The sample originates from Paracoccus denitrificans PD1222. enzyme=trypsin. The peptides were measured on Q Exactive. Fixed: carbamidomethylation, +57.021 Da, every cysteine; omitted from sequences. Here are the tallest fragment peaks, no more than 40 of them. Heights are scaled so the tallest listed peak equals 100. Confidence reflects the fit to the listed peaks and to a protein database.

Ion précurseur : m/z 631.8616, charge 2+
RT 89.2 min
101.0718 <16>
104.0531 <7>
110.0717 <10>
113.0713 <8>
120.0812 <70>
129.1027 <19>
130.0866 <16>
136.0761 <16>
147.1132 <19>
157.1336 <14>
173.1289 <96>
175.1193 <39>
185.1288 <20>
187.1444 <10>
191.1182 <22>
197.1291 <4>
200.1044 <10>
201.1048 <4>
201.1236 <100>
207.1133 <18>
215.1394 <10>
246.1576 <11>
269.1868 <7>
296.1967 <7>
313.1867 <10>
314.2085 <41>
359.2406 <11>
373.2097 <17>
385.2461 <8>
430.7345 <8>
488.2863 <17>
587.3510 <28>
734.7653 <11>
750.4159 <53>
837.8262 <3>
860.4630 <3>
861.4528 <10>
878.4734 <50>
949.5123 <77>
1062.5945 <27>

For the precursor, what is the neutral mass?
M = (m/z − 1.00728) × 2 = 1261.709 Da.

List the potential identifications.
SLLAQYVELAR
Match probability: 99%

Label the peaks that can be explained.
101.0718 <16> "imm. Q"
104.0531 <7> "?"
110.0717 <10> "?"
113.0713 <8> "?"
120.0812 <70> "?"
129.1027 <19> "?"
130.0866 <16> "?"
136.0761 <16> "imm. Y"
147.1132 <19> "?"
157.1336 <14> "int(LA-CO)"
173.1289 <96> "a2"
175.1193 <39> "y1"
185.1288 <20> "int(LA)"
187.1444 <10> "?"
191.1182 <22> "?"
197.1291 <4> "?"
200.1044 <10> "int(AQ)"
201.1048 <4> "?"
201.1236 <100> "b2"
207.1133 <18> "?"
215.1394 <10> "?"
246.1576 <11> "y2"
269.1868 <7> "?"
296.1967 <7> "b3-H2O"
313.1867 <10> "int(LAQ)"
314.2085 <41> "b3"
359.2406 <11> "y3"
373.2097 <17> "?"
385.2461 <8> "b4"
430.7345 <8> "y7-H2O²⁺"
488.2863 <17> "y4"
587.3510 <28> "y5"
734.7653 <11> "?"
750.4159 <53> "y6"
837.8262 <3> "?"
860.4630 <3> "y7-H2O"
861.4528 <10> "y7-NH3"
878.4734 <50> "y7"
949.5123 <77> "y8"
1062.5945 <27> "y9"

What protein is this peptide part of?
UDP-galactopyranose mutase (Pden_5043, A1BC59), residues 320 to 330.

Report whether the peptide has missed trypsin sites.
It has none.

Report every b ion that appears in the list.
b2, b3 and b4.

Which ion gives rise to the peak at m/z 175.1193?
The identity of the m/z 175.1193 peak is y1: the last residue (R), charge 1+.